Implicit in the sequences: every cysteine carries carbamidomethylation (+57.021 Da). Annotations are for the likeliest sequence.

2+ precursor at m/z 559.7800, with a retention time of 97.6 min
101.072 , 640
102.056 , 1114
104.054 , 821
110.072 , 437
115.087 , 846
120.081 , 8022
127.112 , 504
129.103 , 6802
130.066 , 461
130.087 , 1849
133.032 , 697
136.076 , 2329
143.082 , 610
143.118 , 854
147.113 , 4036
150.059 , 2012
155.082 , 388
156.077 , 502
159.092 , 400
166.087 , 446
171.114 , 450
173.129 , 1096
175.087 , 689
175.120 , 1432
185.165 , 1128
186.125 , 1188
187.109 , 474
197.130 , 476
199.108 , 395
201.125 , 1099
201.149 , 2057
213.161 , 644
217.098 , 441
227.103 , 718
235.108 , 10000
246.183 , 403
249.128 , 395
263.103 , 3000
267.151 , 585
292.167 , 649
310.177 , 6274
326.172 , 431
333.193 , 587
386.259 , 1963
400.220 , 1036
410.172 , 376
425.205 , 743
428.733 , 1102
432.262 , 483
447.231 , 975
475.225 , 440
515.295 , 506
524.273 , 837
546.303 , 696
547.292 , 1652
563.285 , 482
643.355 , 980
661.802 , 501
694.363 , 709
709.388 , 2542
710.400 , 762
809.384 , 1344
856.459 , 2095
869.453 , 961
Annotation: 235.108 [a2+]; 120.081 [immonium F]; 129.103 [y1-H2O+]; 310.177 [y2+]; 147.113 [y1+]; 263.103 [b2+]; 709.388 [y6+]; 136.076 [immonium Y]; 856.459 [y7+]; 130.087 [y1-NH3+]; 809.384 [b7+]; 186.125 [internal GK]; 428.733 [y7++]; 400.220 [internal GKVD]; 524.273 [y4+]; 425.205 [y3+]; 694.363 [b6+]; 292.167 [y2-H2O+]; 333.193 [internal FGK]; 432.262 [internal FGKV]; 410.172 [b3+]
Proposed peptides:
- DFFGKVDYK	99%
Elemental formula: C54H75N11O15
Calculated monoisotopic mass: 1117.5444 Da
Matched intensity: 63%
From protein: J domain-containing protein (AXG93_2189s1230, A0A176WQV3)
Position in protein: 503-511
Protein's organism: Marchantia polymorpha

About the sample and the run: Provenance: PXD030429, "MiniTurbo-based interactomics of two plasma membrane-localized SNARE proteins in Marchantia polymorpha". The sample comes from Marchantia polymorpha. Cleavage enzyme: trypsin. The instrument in this experiment was Q Exactive; ions were fragmented by HCD.